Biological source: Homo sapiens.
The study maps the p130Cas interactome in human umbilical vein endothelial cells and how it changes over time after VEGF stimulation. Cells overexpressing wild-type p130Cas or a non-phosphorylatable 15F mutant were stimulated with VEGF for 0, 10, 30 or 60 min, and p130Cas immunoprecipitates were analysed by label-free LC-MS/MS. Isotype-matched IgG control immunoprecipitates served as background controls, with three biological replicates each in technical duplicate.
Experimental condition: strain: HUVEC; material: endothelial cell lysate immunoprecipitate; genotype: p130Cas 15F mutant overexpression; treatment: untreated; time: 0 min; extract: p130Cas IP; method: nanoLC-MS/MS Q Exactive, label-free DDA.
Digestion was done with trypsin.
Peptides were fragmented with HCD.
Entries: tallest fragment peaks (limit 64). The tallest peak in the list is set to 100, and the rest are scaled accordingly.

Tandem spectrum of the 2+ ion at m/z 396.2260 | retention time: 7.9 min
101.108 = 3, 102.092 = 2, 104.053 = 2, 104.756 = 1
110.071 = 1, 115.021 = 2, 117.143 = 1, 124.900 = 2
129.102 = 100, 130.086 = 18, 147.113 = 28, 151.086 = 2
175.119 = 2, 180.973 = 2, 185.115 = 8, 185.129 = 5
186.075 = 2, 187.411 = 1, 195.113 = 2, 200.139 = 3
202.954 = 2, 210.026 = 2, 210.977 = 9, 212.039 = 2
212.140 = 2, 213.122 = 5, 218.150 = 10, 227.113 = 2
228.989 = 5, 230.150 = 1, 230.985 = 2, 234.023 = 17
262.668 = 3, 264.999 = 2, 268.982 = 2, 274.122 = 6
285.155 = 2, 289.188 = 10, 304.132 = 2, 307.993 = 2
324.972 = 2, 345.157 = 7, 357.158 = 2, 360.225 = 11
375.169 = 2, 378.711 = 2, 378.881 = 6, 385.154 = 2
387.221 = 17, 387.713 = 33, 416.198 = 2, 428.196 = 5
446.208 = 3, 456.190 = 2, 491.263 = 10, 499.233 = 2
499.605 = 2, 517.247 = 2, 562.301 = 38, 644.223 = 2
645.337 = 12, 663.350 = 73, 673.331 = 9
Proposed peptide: KTAMAAAK
Probability: 0.99
Also possible: nothing close
Calculated monoisotopic mass: 790.4371 Da; Precursor mass error: +0.4 ppm; Share of listed intensity explained: 75%; Cleavages seen: 7 of 7; Source protein: Large ribosomal subunit protein eL24 (RPL24, P83731); Stretches of unproven order: none
Interpreted peaks: 147.113 y1, 218.150 y2, 289.188 y3, 360.225 y4, 491.263 y5, 562.301 y6, 663.350 y7, 230.150 b2, 645.337 b7, 129.102 y1-H2O, 130.086 y1-NH3, 200.139 y2-H2O, 212.140 b2-H2O, 213.122 b2-NH3, 101.108 a1, 387.221 precursor-H2O++, 387.713 precursor-NH3++, 274.122 int(AMA), 304.132 int(TAM), 345.157 int(AMAA), 375.169 int(TAMA), 104.053 immonium M